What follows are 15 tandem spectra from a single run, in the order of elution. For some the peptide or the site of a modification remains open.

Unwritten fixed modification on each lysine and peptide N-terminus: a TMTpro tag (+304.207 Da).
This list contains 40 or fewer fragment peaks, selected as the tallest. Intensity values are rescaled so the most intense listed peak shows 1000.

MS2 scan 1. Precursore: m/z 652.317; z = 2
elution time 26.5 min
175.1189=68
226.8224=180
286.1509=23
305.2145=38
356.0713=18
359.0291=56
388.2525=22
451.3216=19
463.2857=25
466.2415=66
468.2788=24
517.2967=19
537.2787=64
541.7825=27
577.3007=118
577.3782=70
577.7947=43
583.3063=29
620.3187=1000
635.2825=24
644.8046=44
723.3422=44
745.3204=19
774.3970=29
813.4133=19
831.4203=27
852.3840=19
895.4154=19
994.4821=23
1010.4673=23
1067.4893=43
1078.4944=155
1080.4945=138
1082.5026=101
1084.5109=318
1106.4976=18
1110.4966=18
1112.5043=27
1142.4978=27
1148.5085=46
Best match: M(ox)EQEGYAR, very likely
Cleavages seen: 5 of 7; Stretches of unproven order: Q3-E4, Y6-A7
What each peak is:
| m/z | ion |
|---|---|
| 175.1189 | y1 |
| 466.2415 | y4 |
| 723.3422 | y6 |
| 852.3840 | y7 |
| 895.4154 | b5 |
| 517.2967 | b2-CH4SO |
| 774.3970 | b4-CH4SO |
| 831.4203 | b5-CH4SO |
| 994.4821 | b6-CH4SO |
| 620.3187 | p-CH4SO^2 |
| 305.2145 | tag ion |

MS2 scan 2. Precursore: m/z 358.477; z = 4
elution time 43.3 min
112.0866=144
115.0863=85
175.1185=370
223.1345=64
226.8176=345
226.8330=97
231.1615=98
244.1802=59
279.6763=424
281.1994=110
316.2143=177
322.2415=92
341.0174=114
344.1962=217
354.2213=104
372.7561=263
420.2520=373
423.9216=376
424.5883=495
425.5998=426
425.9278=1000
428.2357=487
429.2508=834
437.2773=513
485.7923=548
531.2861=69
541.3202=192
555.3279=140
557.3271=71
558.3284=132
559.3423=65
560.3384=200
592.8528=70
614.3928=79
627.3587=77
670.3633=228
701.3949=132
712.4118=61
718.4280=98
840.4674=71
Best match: RLGIEINRR, near certain
Cleavages seen: 7 of 8; Stretches of unproven order: N7-R8
What each peak is:
| m/z | ion |
|---|---|
| 175.1185 | y1 |
| 223.1345 | y3^2 |
| 279.6763 | y4^2 |
| 344.1962 | y5^2 |
| 429.2508 | y7^2 |
| 485.7923 | y8^2 |
| 231.1615 | b1^2 |
| 316.2143 | b3^2 |
| 372.7561 | b4^2 |
| 437.2773 | b5^2 |
| 428.2357 | y3-NH3 |
| 541.3202 | y4-NH3 |
| 670.3633 | y5-NH3 |
| 840.4674 | y7-NH3 |
| 614.3928 | b3-NH3 |
| 354.2213 | p-NH3^4 |
| 112.0866 | immonium R-NH3 |

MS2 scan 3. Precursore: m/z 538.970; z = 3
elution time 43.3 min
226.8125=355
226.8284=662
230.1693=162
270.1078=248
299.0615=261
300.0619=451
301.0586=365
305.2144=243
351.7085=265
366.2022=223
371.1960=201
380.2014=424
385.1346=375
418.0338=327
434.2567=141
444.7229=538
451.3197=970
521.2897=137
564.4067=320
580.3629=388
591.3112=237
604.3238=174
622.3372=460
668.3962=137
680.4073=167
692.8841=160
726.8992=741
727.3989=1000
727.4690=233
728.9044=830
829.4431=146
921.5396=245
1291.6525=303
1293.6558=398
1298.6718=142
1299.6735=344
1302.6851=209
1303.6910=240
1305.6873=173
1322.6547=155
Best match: ESTHEYLK, near certain
Cleavages seen: 7 of 7; Stretches of unproven order: none
What each peak is:
| m/z | ion |
|---|---|
| 451.3197 | y1 |
| 564.4067 | y2 |
| 727.4690 | y3 |
| 434.2567 | b1 |
| 521.2897 | b2 |
| 622.3372 | b3 |
| 380.2014 | b4^2 |
| 444.7229 | b5^2 |
| 604.3238 | b3-H2O |
| 371.1960 | b4-H2O^2 |
| 305.2144 | tag ion |

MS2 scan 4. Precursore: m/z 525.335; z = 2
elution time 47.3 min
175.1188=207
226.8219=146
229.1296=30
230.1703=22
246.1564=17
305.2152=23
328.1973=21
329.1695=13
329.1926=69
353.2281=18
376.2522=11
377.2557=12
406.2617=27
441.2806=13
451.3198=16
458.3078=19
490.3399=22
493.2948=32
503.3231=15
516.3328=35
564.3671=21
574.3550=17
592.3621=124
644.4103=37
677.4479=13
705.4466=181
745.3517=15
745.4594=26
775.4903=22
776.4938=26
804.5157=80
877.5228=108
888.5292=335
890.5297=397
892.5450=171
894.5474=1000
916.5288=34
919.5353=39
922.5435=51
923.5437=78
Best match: TSVLVAR, near certain
Cleavages seen: 6 of 6; Stretches of unproven order: none
What each peak is:
| m/z | ion |
|---|---|
| 175.1188 | y1 |
| 246.1564 | y2 |
| 458.3078 | y4 |
| 644.4103 | y6 |
| 406.2617 | b1 |
| 493.2948 | b2 |
| 592.3621 | b3 |
| 705.4466 | b4 |
| 804.5157 | b5 |
| 229.1296 | y2-NH3 |
| 328.1973 | y3-NH3 |
| 441.2806 | y4-NH3 |
| 574.3550 | b3-H2O |
| 564.3671 | a3 |
| 677.4479 | a4 |
| 516.3328 | p-H2O^2 |
| 305.2152 | tag ion |

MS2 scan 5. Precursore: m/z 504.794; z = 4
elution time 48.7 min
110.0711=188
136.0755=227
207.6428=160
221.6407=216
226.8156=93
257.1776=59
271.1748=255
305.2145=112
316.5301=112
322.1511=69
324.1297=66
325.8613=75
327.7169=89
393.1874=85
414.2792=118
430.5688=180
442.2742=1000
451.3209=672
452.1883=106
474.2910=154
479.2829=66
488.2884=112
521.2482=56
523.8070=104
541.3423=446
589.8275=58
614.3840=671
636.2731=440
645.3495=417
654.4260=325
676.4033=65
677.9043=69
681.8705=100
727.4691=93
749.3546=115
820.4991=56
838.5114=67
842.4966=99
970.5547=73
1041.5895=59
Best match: HVLPSHAQDIYK, near certain
Cleavages seen: 10 of 11; Stretches of unproven order: P4-S5
What each peak is:
| m/z | ion |
|---|---|
| 451.3209 | y1 |
| 614.3840 | y2 |
| 727.4691 | y3 |
| 842.4966 | y4 |
| 970.5547 | y5 |
| 1041.5895 | y6 |
| 589.8275 | y7^2 |
| 681.8705 | y9^2 |
| 442.2742 | b1 |
| 221.6407 | b1^2 |
| 541.3423 | b2 |
| 271.1748 | b2^2 |
| 654.4260 | b3 |
| 327.7169 | b3^2 |
| 838.5114 | b5 |
| 488.2884 | b6^2 |
| 325.8613 | b6^3 |
| 523.8070 | b7^2 |
| 645.3495 | b9^2 |
| 430.5688 | b9^3 |
| 820.4991 | b5-H2O |
| 479.2829 | b6-H2O^2 |
| 414.2792 | a1 |
| 322.1511 | int. PSH |
| 393.1874 | int. PSHA |
| 452.1883 | int. HAQD |
| 521.2482 | int. PSHAQ |
| 636.2731 | int. PSHAQD |
| 110.0711 | immonium H |
| 136.0755 | immonium Y |
| 305.2145 | tag ion |

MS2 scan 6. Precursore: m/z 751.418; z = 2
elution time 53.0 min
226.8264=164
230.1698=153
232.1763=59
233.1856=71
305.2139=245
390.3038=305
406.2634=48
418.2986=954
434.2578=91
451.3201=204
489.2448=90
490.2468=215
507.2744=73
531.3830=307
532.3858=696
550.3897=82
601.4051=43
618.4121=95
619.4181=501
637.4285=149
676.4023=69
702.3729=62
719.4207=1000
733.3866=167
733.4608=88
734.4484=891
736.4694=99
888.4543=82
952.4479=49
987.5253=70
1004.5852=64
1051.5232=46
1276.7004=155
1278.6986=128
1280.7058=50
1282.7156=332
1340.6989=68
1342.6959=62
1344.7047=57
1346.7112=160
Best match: EM(ox)GQWVK, very likely
Cleavages seen: 4 of 6; Stretches of unproven order: M2-Q4
What each peak is:
| m/z | ion |
|---|---|
| 451.3201 | y1 |
| 550.3897 | y2 |
| 736.4694 | y3 |
| 434.2578 | b1 |
| 952.4479 | b5 |
| 1051.5232 | b6 |
| 1004.5852 | y6-CH4SO |
| 702.3729 | b4-CH4SO |
| 888.4543 | b5-CH4SO |
| 987.5253 | b6-CH4SO |
| 406.2634 | a1 |
| 719.4207 | p-CH4SO^2 |
| 305.2139 | tag ion |

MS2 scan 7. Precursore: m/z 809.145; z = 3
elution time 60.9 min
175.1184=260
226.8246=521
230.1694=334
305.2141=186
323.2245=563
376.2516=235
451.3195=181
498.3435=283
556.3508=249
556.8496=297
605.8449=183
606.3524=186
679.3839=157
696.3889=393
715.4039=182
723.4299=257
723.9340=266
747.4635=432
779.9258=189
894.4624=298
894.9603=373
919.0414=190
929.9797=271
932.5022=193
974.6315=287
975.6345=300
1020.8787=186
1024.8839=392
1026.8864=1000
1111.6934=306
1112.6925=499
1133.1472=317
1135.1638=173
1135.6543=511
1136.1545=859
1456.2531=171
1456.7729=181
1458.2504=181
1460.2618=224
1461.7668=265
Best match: LGDQVDGQRPLAVIHAK, toss-up
What each peak is:
| m/z | ion |
|---|---|
| 451.3195 | y1 |
| 747.4635 | y11^2 |
| 932.5022 | b6 |
| 305.2141 | tag ion |

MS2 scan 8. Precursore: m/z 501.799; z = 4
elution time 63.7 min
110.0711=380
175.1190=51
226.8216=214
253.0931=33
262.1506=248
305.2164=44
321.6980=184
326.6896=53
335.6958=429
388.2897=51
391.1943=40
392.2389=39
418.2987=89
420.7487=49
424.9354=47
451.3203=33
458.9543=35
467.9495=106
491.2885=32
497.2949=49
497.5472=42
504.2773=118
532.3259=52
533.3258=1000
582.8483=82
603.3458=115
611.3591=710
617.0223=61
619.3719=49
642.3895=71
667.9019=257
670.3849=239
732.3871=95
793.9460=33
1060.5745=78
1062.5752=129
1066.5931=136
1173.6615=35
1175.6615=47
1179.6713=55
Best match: LDHLGKEVLESR, near certain
Cleavages seen: 11 of 11; Stretches of unproven order: none
What each peak is:
| m/z | ion |
|---|---|
| 175.1190 | y1 |
| 262.1506 | y2 |
| 391.1943 | y3 |
| 504.2773 | y4 |
| 603.3458 | y5 |
| 732.3871 | y6 |
| 582.8483 | y7^2 |
| 611.3591 | y8^2 |
| 667.9019 | y9^2 |
| 491.2885 | y10^3 |
| 793.9460 | y11^2 |
| 418.2987 | b1 |
| 533.3258 | b2 |
| 670.3849 | b3 |
| 335.6958 | b3^2 |
| 392.2389 | b4^2 |
| 420.7487 | b5^2 |
| 424.9354 | b6^3 |
| 467.9495 | b7^3 |
| 326.6896 | b3-H2O^2 |
| 642.3895 | a3 |
| 497.2949 | p-H2O^4 |
| 497.5472 | p-NH3^4 |
| 253.0931 | int. DH |
| 619.3719 | int. GKE |
| 110.0711 | immonium H |
| 305.2164 | tag ion |

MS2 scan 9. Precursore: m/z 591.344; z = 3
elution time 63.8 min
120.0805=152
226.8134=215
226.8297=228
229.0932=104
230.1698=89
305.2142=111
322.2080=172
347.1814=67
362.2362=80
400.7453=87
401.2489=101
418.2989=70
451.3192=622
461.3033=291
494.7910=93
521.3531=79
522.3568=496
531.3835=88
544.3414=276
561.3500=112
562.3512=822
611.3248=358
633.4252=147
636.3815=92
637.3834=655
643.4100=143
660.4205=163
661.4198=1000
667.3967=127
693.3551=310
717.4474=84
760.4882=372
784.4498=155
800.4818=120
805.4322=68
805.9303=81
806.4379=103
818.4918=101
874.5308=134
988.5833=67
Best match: GVTVVNNFDAK, near certain
Cleavages seen: 10 of 10; Stretches of unproven order: none
What each peak is:
| m/z | ion |
|---|---|
| 451.3192 | y1 |
| 522.3568 | y2 |
| 637.3834 | y3 |
| 784.4498 | y4 |
| 362.2362 | b1 |
| 461.3033 | b2 |
| 562.3512 | b3 |
| 661.4198 | b4 |
| 760.4882 | b5 |
| 874.5308 | b6 |
| 544.3414 | b3-H2O |
| 643.4100 | b4-H2O |
| 633.4252 | a4 |
| 229.0932 | int. NN |
| 120.0805 | immonium F |
| 305.2142 | tag ion |
Apparently also in the isolation window: LIEGTVAAVPPQGGR/3 at m/z 590.35, with b2 531.3835, y6 611.3248, b3 660.4205, b4 717.4474, b5 818.4918

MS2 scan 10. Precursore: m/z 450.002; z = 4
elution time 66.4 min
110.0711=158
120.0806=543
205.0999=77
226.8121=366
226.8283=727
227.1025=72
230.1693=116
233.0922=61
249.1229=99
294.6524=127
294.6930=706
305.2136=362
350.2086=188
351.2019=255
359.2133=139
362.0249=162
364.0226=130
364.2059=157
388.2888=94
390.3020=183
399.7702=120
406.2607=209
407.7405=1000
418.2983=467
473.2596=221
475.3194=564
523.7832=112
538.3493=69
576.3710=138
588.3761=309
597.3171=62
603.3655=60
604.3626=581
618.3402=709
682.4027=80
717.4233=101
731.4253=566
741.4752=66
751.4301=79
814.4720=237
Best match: LGEFTMPEHK, near certain
Cleavages seen: 8 of 9; Stretches of unproven order: H9-K10
What each peak is:
| m/z | ion |
|---|---|
| 588.3761 | y2 |
| 294.6930 | y2^2 |
| 717.4233 | y3 |
| 359.2133 | y3^2 |
| 814.4720 | y4 |
| 407.7405 | y4^2 |
| 473.2596 | y5^2 |
| 523.7832 | y6^2 |
| 597.3171 | y7^2 |
| 418.2983 | b1 |
| 475.3194 | b2 |
| 604.3626 | b3 |
| 751.4301 | b4 |
| 350.2086 | y3-H2O^2 |
| 390.3020 | a1 |
| 576.3710 | a3 |
| 227.1025 | int. PE |
| 249.1229 | int. FT |
| 110.0711 | immonium H |
| 120.0806 | immonium F |
| 305.2136 | tag ion |

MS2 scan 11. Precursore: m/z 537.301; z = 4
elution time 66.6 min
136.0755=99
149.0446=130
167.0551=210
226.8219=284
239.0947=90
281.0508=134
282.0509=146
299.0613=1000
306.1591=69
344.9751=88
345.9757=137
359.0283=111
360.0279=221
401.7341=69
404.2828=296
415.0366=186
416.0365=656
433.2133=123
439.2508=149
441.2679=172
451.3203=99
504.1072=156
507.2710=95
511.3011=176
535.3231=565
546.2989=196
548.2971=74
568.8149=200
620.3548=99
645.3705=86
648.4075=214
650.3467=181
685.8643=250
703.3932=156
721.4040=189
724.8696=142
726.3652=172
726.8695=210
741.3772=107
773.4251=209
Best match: VMLQAYDEGRLDK, near certain
Cleavages seen: 8 of 12; Stretches of unproven order: E8-D12
What each peak is:
| m/z | ion |
|---|---|
| 451.3203 | y1 |
| 511.3011 | y6^2 |
| 568.8149 | y7^2 |
| 650.3467 | y8^2 |
| 685.8643 | y9^2 |
| 404.2828 | b1 |
| 535.3231 | b2 |
| 648.4075 | b3 |
| 741.3772 | y10-NH3^2 |
| 136.0755 | immonium Y |

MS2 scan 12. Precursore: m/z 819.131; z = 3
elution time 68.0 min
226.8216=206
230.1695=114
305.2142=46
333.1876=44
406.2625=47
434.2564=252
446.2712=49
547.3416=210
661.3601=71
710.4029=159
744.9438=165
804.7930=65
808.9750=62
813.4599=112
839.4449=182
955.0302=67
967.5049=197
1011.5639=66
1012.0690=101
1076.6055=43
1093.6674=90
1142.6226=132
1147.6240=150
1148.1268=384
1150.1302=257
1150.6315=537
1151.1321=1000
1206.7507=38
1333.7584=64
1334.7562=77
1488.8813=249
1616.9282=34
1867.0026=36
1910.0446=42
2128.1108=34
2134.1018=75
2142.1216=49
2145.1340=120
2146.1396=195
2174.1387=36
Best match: EIYEQPNAIKNTLTGR, near certain
Cleavages seen: 11 of 15; Stretches of unproven order: P6-A8, T14-R16
What each peak is:
| m/z | ion |
|---|---|
| 333.1876 | y3 |
| 446.2712 | y4 |
| 661.3601 | y6 |
| 1093.6674 | y7 |
| 1206.7507 | y8 |
| 1488.8813 | y11 |
| 744.9438 | y11^2 |
| 1616.9282 | y12 |
| 808.9750 | y12^2 |
| 1011.5639 | y15^2 |
| 434.2564 | b1 |
| 547.3416 | b2 |
| 710.4029 | b3 |
| 839.4449 | b4 |
| 967.5049 | b5 |
| 955.0302 | b11^2 |
| 406.2625 | a1 |
| 813.4599 | p-NH3^3 |
| 305.2142 | tag ion |
| 1012.0690 | y15^2 isotope |

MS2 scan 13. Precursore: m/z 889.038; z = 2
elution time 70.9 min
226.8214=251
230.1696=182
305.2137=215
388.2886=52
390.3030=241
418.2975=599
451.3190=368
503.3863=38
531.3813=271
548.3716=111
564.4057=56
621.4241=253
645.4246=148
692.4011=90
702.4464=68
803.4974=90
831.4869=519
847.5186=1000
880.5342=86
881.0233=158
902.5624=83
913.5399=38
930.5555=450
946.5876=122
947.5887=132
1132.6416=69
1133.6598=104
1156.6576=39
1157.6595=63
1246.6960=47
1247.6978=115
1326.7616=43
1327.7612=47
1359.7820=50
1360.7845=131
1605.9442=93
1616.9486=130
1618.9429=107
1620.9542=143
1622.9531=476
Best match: IINGEVPEGLK, near certain
Cleavages seen: 9 of 10; Stretches of unproven order: P7-E8
What each peak is:
| m/z | ion |
|---|---|
| 451.3190 | y1 |
| 564.4057 | y2 |
| 621.4241 | y3 |
| 847.5186 | y5 |
| 946.5876 | y6 |
| 1132.6416 | y8 |
| 1246.6960 | y9 |
| 1359.7820 | y10 |
| 418.2975 | b1 |
| 531.3813 | b2 |
| 645.4246 | b3 |
| 702.4464 | b4 |
| 831.4869 | b5 |
| 930.5555 | b6 |
| 1156.6576 | b8 |
| 1326.7616 | b10 |
| 390.3030 | a1 |
| 503.3863 | a2 |
| 803.4974 | a5 |
| 902.5624 | a6 |
| 305.2137 | tag ion |
| 947.5887 | y6 isotope |
| 1327.7612 | b10 isotope |

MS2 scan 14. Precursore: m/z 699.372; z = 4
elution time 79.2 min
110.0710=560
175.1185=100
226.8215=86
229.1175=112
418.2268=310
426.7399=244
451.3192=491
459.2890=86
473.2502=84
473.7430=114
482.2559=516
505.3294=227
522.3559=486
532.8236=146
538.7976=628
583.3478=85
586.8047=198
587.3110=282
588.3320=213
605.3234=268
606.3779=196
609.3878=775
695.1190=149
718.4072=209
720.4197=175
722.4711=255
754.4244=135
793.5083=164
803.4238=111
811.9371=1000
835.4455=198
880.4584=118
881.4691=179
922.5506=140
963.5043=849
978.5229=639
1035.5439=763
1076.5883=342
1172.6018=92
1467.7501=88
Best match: RIETLFTNDLDHGPYISETLR, near certain
Cleavages seen: 11 of 20; Stretches of unproven order: R1-L5, N8-L10, S17-L20
What each peak is:
| m/z | ion |
|---|---|
| 175.1185 | y1 |
| 605.3234 | y5 |
| 718.4072 | y6 |
| 881.4691 | y7 |
| 978.5229 | y8 |
| 1035.5439 | y9 |
| 1172.6018 | y10 |
| 586.8047 | y10^2 |
| 459.2890 | b5^2 |
| 532.8236 | b6^2 |
| 583.3478 | b7^2 |
| 754.4244 | b10^2 |
| 811.9371 | b11^2 |
| 880.4584 | b12^2 |
| 587.3110 | b12^3 |
| 803.4238 | b11-NH3^2 |
| 695.1190 | p-NH3^4 |
| 229.1175 | int. DL |
| 110.0710 | immonium H |
Apparently also in the isolation window: SLTNDQIVEALSAK/3 at m/z 699.74, with y1 451.3192, b2 505.3294, y2 522.3559, b3 606.3779, y3 609.3878, b4 720.4197, y4 722.4711, y5 793.5083, b5 835.4455, y6 922.5506, b6 963.5043, b7 1076.5883

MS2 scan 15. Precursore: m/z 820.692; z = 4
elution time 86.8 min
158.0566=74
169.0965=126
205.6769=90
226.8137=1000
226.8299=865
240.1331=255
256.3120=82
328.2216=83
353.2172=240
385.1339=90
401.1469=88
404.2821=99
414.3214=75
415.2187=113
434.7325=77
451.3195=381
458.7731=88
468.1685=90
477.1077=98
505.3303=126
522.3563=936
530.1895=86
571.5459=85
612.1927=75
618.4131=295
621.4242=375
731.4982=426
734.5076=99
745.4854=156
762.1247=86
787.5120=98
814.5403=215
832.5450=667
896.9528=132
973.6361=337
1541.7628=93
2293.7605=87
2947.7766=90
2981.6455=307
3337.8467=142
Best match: VTILTPGMDEQGNMSEEGIPAALVAK, very likely
Cleavages seen: 10 of 25; Stretches of unproven order: P6-I19, P20-A22
What each peak is:
| m/z | ion |
|---|---|
| 451.3195 | y1 |
| 522.3563 | y2 |
| 621.4242 | y3 |
| 734.5076 | y4 |
| 973.6361 | y7 |
| 404.2821 | b1 |
| 505.3303 | b2 |
| 618.4131 | b3 |
| 731.4982 | b4 |
| 832.5450 | b5 |
| 814.5403 | b5-H2O |
| 169.0965 | int. PA |
| 240.1331 | int. PAA |
| 328.2216 | int. TIL |
| 353.2172 | int. IPAA |
| 401.1469 | int. PGMD |
| 530.1895 | int. PGMDE |

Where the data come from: The protease here was trypsin. For these measurements the instrument was Orbitrap Fusion Lumos.